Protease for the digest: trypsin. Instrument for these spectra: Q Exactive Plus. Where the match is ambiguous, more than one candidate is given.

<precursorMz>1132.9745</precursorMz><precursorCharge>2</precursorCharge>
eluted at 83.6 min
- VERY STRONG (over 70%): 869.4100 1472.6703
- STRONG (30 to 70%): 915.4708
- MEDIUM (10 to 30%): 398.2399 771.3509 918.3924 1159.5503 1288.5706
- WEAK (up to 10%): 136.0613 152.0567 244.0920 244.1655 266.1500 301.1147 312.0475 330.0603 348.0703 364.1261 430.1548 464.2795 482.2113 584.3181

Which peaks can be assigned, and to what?
m/z 244.1655: y2 +PK
m/z 398.2399: y4 +PG
m/z 584.3181: y5 +W
m/z 915.4708: y8 +PFS
m/z 1159.5503: y10 +DE
m/z 1288.5706: y11 +E
m/z 1472.6703: y13 +PS
m/z 918.3924: y16++ +PVS[Phospho]
m/z 244.0920: b2 +DQ
m/z 301.1147: b3 +G
m/z 430.1548: b4 +E
m/z 771.3509: y14-H3PO4++
m/z 869.4100: y16-H3PO4++
m/z 364.1261: internal-PVS[Phospho]

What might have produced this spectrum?
DQGEPVS[Phospho]PSEDEPFSWPGPK
Confidence: firm, 99%
Not ruled out: none found

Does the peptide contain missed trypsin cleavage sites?
None.

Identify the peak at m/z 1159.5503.
The ion at m/z 1159.5503 is y10, corresponding to the last 10 residues (DEPFSWPGPK), charge 1+.

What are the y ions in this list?
y2, y4, y5, y8, y10, y11, y13 and y16.